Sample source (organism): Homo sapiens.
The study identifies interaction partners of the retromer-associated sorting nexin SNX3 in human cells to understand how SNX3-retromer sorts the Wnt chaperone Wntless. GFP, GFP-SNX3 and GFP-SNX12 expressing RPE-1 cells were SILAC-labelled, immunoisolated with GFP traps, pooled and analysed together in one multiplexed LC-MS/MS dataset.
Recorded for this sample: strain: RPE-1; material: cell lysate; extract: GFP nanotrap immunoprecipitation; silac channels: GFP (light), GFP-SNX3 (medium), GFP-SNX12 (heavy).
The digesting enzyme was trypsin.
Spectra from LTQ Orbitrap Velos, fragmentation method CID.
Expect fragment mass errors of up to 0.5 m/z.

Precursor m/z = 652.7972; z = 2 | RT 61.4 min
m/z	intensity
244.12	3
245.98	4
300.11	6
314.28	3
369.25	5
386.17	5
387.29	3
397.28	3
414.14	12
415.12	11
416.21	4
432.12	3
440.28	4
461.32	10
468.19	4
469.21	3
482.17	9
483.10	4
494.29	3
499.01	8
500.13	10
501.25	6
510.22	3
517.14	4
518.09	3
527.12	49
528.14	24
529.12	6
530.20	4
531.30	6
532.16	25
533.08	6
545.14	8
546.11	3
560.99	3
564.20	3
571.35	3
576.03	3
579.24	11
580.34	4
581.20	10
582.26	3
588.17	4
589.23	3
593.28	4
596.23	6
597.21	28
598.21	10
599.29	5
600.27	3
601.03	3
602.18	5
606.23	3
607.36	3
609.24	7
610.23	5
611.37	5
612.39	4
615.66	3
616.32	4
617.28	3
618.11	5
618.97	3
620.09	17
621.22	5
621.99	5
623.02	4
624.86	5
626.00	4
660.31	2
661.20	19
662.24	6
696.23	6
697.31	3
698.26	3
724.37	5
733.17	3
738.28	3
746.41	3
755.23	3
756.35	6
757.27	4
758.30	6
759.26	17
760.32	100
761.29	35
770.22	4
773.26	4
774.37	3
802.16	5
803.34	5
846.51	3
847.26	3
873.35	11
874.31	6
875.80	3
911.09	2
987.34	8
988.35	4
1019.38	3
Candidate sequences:
1) EGMNIVEAM[+15.9949]ER[+10.0083]	99%
Chemical formula: C45[13C]6H87N11[15N]4O20S2
Calculated monoisotopic mass: 1303.5776 Da
Backbone bonds with an ion: 6 of 10
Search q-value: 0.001
Neutral mass: 1303.580 Da
Order not shown by the fragments: E1-M3, M9-R11
Fragment annotation: 300.11 b3-H2O, 414.14 b4-H2O, 432.12 b4, 461.32 y3, 527.12 b5-H2O, 532.16 y4, 533.08 y4 iso1, 545.14 b5, 546.11 b5 iso1, 579.24 y10-H2O++, 661.20 y5, 662.24 y5 iso1, 755.23 b7-H2O, 760.32 y6, 761.29 y6 iso1, 773.26 b7, 873.35 y7, 874.31 y7 iso1, 987.34 y8, 988.35 y8 iso1